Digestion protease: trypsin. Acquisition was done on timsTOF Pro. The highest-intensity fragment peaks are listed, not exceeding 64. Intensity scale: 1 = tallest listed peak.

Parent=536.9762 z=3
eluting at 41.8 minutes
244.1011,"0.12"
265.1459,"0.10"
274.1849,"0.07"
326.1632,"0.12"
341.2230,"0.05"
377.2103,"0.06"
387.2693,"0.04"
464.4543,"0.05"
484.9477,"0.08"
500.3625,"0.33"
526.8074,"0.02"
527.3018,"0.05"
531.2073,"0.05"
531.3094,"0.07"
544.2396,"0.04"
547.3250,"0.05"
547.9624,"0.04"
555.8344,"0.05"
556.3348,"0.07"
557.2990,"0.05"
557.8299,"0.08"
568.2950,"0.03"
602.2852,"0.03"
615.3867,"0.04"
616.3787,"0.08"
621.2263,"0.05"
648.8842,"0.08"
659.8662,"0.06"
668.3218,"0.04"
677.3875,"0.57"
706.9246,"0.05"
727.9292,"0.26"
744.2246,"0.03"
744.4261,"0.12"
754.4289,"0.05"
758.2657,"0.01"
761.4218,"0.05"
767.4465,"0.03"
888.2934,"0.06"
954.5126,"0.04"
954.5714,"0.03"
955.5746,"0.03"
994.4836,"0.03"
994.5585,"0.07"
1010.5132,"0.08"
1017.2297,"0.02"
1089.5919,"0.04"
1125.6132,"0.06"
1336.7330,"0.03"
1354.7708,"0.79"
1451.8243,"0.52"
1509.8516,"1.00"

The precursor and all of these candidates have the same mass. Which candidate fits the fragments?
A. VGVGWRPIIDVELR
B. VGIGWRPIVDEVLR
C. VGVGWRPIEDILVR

The answer is C. In terms of matched b and y ions, the counts are 6 for A, 2 for B and 11 for C.

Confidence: 0.99
Peak annotations: y2 (274.1849), y3 (387.2693), y4 (500.3625), y5 (615.3867), y6 (744.4261), y8 (954.5714), y9++ (555.8344), y10++ (648.8842), y11++ (677.3875), y12+++ (484.9477), y13 (1509.8516), b9 (994.5585), y9-NH3++ (547.3250), y11-NH3 (1336.7330), b12-NH3++ (659.8662), prec-NH3+++ (531.3094), int. PIEDI (568.2950), y8 13C (955.5746)